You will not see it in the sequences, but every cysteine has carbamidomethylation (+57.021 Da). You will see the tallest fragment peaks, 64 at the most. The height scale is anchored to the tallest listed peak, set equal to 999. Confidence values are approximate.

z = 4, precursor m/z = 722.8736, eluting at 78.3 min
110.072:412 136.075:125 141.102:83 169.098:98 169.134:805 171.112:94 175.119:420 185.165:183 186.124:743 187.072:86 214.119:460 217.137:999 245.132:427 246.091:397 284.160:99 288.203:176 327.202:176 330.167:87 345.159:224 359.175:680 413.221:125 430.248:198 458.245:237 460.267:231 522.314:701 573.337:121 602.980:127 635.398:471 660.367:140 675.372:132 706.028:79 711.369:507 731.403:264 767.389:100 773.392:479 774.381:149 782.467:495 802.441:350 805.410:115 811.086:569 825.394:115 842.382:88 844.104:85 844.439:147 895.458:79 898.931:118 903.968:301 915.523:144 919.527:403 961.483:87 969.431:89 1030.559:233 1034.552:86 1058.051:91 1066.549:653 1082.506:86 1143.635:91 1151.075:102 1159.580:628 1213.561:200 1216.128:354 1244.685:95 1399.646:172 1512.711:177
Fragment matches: 175.119 y(1); 522.314 y(4); 635.398 y(5); 782.467 y(6); 919.527 y(7); 460.267 y(7)^2; 1034.552 y(8); 675.372 y(11)^2; 903.968 y(15)^2; 602.980 y(15)^3; 961.483 y(16)^2; 1066.549 y(18)^2; 711.369 y(18)^3; 1159.580 y(20)^2; 773.392 y(20)^3; 1216.128 y(21)^2; 811.086 y(21)^3; 844.104 y(22)^3; 245.132 b(2); 359.175 b(3); 458.245 b(4); 895.458 y(15)-NH3^2; 1151.075 y(20)-NH3^2; 217.137 a(2); 430.248 a(4); 171.112 int. IG; 186.124 int. NV-CO; 187.072 int. GE; 214.119 int. NV; 246.091 int. MN; 327.202 int. NVI; 330.167 int. DIT; 345.159 int. MNV; 110.072 H immonium; 844.439 y(22)^3+i
Candidate sequences:
#1 IMNVIGEPIDERGDITTDHFLPIHR, 0.99
Calculated mass: 2887.4651 Da | Error: +0.1 ppm | Backbone bonds with an ion: 14 of 24 | Protein match: ATP synthase subunit beta (LOC101261919, A0A3Q7GD18) | Species: Solanum lycopersicum | Precursor neutral mass: 2887.465 Da

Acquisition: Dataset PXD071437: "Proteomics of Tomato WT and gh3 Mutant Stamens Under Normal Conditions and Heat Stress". Derived from Solanum lycopersicum. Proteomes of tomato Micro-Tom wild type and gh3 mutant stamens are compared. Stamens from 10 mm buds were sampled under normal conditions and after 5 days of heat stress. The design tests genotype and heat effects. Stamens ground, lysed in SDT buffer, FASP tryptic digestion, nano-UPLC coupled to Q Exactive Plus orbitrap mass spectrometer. Sample details: strain: Micro-Tom; material: stamens from 10 mm floral buds. The protein sample was treated with trypsin for digestion.